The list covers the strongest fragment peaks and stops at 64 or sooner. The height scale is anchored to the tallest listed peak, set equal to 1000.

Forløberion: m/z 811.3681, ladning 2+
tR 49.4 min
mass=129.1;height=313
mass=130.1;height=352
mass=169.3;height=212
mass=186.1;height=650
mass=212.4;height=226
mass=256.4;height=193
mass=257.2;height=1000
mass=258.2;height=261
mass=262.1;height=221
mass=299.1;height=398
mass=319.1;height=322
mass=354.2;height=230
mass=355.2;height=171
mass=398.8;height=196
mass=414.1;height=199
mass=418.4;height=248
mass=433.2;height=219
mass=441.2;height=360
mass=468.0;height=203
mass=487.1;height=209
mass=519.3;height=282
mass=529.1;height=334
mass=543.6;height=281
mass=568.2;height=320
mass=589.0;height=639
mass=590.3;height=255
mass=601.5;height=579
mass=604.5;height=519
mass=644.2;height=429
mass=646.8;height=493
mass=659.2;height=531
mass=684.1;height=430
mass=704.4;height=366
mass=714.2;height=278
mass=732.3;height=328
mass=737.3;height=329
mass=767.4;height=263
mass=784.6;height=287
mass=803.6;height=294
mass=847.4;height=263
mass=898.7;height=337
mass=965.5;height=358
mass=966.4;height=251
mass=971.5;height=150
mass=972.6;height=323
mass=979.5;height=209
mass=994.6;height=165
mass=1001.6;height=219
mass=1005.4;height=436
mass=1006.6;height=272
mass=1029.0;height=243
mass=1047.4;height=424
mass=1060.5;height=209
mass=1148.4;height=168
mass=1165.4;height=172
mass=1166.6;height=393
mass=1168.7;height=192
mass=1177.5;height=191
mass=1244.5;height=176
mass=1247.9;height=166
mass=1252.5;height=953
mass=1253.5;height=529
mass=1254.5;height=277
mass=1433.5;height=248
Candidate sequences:
1. ANALSC(+57.02)GEC(+57.02)IQVGDK - 99%
Modified residues: carbamidomethylation on C6 and carbamidomethylation on C9 | Error: -1.2 ppm | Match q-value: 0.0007 | Observed mass: 1620.722 Da | Order not shown by the fragments: A1-N2, G7-C9, I10-Q11, D14-K15
Identified fragments:
mz,ion
257.2,b3
1252.5,y11
186.1,b2
659.2,y6
1253.5,y11 isotope
1005.4,y9
319.1,y3
129.1,y1-H2O
418.4,y4
262.1,y2
1165.4,y10
1148.4,y10-NH3

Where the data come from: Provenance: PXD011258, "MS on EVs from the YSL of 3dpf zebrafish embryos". Organism of origin: Danio rerio. Sample conditions: material: extracellular vesicles. For digestion, trypsin was used. Fragmentation: HCD; instrument: LTQ Orbitrap. The fragment scans are low resolution (about ±0.5 m/z).